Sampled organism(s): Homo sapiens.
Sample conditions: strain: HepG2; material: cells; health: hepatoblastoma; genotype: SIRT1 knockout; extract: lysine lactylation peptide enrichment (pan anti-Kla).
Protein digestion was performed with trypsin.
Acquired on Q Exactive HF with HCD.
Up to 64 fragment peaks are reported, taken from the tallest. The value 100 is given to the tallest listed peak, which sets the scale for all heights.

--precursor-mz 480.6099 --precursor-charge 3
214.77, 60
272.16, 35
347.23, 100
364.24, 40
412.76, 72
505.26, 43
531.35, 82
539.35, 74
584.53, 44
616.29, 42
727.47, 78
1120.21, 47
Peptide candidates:
#1 KEETQPPVALK[+72.0211]K	35%
#2 KEETQPPVALKK[+72.0211]	5%
Positional isomers that this scan does not fully resolve.
Observed mass: 1438.808 Da
Assigned peaks (top candidate):
347.23: y2
364.24: y6(2+)
412.76: y7(2+)
531.35: y4
616.29: b5
727.47: y6